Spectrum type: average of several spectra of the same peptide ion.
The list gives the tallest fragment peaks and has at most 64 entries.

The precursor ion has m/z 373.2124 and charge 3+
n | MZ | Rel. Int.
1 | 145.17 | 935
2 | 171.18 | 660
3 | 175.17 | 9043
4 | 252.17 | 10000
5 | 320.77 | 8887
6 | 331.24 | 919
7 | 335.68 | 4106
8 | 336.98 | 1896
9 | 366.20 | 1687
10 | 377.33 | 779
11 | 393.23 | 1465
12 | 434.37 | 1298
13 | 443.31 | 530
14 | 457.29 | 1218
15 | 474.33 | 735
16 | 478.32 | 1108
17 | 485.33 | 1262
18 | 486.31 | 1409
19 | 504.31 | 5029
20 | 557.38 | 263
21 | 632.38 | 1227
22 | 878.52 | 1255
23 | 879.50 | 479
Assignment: LHNLHGVATR
Match probability: 99%
Modified residues: none | Elemental formula: C48H80N18O13 | Theoretical neutral mass: 1116.6152 Da | Matched intensity: 69% | Stretches of unproven order: N3-L4, H5-G6, V7-T9
Peak labels: 175.17 [y1]; 252.17 [y5++ or y7+++]; 320.77 [y6++]; 335.68 [y9+++]; 336.98 [b6++]; 434.37 [y8++]; 478.32 [b4]; 485.33 [y5-H2O]; 486.31 [y5-NH3]

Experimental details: Taxon: Zea mays. The experiment used HCD for fragmentation. Fragments were measured at unit resolution, so match them within 0.5 m/z.